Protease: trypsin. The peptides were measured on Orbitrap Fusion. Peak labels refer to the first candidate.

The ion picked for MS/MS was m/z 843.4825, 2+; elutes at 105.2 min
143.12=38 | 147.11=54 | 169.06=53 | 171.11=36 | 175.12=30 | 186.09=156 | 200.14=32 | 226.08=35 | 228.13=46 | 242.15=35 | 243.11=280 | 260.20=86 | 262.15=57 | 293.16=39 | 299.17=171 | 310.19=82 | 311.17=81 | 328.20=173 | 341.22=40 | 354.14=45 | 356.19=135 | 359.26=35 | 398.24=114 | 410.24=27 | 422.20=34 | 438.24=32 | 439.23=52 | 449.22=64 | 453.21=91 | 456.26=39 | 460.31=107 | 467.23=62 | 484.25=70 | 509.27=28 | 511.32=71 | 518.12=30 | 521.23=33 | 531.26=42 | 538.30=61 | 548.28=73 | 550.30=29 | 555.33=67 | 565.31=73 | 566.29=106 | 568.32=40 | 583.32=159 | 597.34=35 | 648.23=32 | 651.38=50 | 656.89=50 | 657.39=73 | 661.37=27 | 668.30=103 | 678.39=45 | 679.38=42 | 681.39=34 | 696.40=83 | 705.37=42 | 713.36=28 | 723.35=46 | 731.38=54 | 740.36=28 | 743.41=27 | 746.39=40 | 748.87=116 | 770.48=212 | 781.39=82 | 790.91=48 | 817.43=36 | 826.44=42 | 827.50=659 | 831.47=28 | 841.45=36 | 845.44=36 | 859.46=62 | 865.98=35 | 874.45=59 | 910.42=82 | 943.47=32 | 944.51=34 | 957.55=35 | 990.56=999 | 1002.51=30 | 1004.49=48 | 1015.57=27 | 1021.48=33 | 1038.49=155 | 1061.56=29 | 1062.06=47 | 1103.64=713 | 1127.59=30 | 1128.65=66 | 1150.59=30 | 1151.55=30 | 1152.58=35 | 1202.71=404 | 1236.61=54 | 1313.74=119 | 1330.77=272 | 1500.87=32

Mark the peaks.
y1 +K = 147.11, y2 +I = 260.20, y3 +V = 359.26, y4 +T = 460.31, y7 +PNV = 770.48, y8 +G = 827.50, y9 +Y = 990.56, y10 +I = 1103.64, y11 +V = 1202.71, y12 +Q = 1330.77, y14 +GI = 1500.87, b2 +GQ = 186.09, b3 +G = 243.11, b4 +I = 356.19, b5 +Q = 484.25, b6 +V = 583.32, b7 +I = 696.40, b8 +Y = 859.46, b11 +GPN = 1127.59, y12-17 = 1313.74, y12-18^2 = 656.89, b2-17 = 169.06, b3-17 = 226.08, b5-17 = 467.23, b6-18 = 565.31, b6-17 = 566.29, b7-18 = 678.39, b7-17 = 679.38, a4 = 328.20, a5 = 456.26, a6 = 555.33, a8 = 831.47, GI-28 internal = 143.12, GI internal = 171.11, QV-28 internal = 200.14, QV internal = 228.13, IQ internal = 242.15, QGI internal = 299.17, PNV internal = 311.17, IQV internal = 341.22, GIQV internal = 398.24, y12-18^2 13C = 657.39

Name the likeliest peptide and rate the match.
GQGIQVIYGPNVTVIK - 0.99

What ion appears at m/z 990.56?
What appears at m/z 990.56 is y9, namely the last 9 residues (YGPNVTVIK), charge 1+.